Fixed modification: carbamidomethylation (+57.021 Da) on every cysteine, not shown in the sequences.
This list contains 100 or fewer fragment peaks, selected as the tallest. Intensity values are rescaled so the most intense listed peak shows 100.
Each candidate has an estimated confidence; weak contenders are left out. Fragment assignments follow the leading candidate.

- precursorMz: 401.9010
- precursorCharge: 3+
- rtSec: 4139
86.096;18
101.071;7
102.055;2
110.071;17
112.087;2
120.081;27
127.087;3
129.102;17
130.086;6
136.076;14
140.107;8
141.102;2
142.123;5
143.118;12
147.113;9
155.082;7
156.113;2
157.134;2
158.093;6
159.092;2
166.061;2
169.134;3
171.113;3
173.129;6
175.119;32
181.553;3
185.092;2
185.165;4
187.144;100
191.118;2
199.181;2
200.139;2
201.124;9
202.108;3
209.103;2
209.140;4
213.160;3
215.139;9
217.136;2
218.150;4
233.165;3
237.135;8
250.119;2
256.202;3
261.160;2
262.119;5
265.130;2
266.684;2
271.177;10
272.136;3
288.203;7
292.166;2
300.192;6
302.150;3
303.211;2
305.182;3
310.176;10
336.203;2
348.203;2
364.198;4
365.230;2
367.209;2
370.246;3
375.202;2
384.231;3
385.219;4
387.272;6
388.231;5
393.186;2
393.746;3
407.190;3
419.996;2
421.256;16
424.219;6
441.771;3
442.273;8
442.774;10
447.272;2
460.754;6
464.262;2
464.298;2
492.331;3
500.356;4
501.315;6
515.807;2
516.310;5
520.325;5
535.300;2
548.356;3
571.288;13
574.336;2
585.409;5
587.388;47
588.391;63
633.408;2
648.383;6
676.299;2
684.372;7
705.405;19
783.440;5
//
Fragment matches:
| m/z | ion |
|---|---|
| 147.113 | y1 +K |
| 310.176 | y2 +Y |
| 424.219 | y3 +N |
| 571.288 | y4 +F |
| 684.372 | y5 +I |
| 783.440 | y6 +V |
| 460.754 | y7++ +H |
| 421.256 | b3 +K(prop)VH |
| 520.325 | b4 +V |
| 633.408 | b5 +I |
| 129.102 | y1-H2O |
| 130.086 | y1-NH3 |
| 292.166 | y2-H2O |
| 407.190 | y3-NH3 |
| 157.134 | a1 |
| 256.202 | a2 |
| 492.331 | a4 |
| 336.203 | int VHV |
| 375.202 | int IFN |
| 86.096 | imm(L/I) |
| 110.071 | imm(H) |
| 120.081 | imm(F) |
| 136.076 | imm(Y) |
Candidate: K(prop)VHVIFNYK
P(correct): 75%
Other candidates: none found
Precursor neutral mass: 1202.681 Da

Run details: The study's record names Escherichia coli and Homo sapiens. Conditions of this sample: strain: A549; material: cells; treatment: 4% formaldehyde fixation; dose: 1 mM labeling reagent; time: 30 min labeling; medium: Ham's F-12K with 10% FBS. Proteins were subjected to digestion with trypsin. Recorded with HCD fragmentation (instrument: Orbitrap Eclipse).